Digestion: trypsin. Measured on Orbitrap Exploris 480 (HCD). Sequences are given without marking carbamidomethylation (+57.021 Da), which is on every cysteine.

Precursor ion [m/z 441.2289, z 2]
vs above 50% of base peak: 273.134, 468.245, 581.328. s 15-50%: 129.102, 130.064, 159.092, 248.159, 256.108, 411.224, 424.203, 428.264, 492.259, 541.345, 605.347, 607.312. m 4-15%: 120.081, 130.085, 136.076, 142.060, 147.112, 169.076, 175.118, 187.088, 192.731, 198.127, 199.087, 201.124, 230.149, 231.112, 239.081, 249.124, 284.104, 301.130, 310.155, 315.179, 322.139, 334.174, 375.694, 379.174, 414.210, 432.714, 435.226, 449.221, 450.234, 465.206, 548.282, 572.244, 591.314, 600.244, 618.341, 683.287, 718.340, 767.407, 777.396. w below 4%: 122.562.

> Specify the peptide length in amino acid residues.
It has 7 residues.

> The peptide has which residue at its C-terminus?
It is lysine (K).

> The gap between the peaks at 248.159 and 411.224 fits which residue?
The step is 163.065; tyrosine (Y) has residue mass 163.063 and matches it.

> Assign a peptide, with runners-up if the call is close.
{"NWLGYTK": "99%"}

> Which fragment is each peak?
581.328 [y5]; 468.245 [y4]; 273.134 [a2]; 248.159 [y2]; 159.092 [Imm-W]; 129.102 [y1-18]; 411.224 [y3]; 147.112 [y1]; 767.407 [y6]; 136.076 [Imm-Y]; 301.130 [b2]; 450.234 [y4-18]; 230.149 [y2-18]; 435.226 [internal LGYT]; 284.104 [b2-17]; 334.174 [internal LGY]; 322.139 [internal GYT]; 375.694 [y6-17^2]; 130.085 [y1-17]; 414.210 [b3]; 432.714 [parent-17^2]

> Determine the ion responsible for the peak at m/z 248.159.
The m/z 248.159 peak is y2, meaning the last 2 residues (TK), charge 1+.

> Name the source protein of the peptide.
Spermatogenesis-defective protein 39 homolog (Vipas39, Q5PQN6), residues 361 to 367 (other genes whose proteins hold it: 1).